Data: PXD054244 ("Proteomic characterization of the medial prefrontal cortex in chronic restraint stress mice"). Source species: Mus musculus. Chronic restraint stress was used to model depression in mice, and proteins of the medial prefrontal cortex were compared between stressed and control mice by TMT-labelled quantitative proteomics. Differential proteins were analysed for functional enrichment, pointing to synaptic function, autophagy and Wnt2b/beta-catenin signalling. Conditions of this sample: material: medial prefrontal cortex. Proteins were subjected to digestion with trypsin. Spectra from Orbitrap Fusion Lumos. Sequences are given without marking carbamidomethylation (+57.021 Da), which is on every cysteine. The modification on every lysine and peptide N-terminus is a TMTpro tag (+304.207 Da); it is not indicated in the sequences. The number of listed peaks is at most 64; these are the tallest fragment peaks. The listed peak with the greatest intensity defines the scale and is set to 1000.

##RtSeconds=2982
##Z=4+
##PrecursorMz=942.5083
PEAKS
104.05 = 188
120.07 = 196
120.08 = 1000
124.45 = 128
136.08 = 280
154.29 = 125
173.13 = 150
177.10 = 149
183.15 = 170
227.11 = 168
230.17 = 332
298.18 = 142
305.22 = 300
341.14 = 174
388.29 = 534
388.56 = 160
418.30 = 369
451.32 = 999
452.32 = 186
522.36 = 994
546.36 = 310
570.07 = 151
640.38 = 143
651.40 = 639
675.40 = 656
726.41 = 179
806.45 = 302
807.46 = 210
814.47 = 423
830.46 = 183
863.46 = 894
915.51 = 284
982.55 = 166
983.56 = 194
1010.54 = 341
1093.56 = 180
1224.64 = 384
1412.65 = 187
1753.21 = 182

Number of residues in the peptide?
Number of residues: 25.

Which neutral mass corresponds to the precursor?
The value is 3766.004 Da, the product of (m/z − 1.00728) and 4.

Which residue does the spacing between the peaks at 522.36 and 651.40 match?
The gap equals 129.04 and corresponds to glutamate (E), which has a residue mass of 129.04.

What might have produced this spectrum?
LQEMGFVDMGPENKPLSLQETYEAK
Match confidence: 99%
Could also be: none

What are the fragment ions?
120.08: imm F; 451.32: y1; 522.36: y2; 863.46: b5; 675.40: b3; 651.40: y3; 814.47: y4; 1224.64: b8; 418.30: b1; 1010.54: b6; 546.36: b2; 806.45: b4; 305.22: tag ion; 915.51: y5; 136.08: imm Y; 104.05: imm M; 298.18: int PLS

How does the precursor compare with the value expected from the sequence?
Calc. m/z 942.5018, error +6.9 ppm.

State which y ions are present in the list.
y1, y2, y3, y4 and y5.

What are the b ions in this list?
b1, b2, b3, b4, b5, b6 and b8.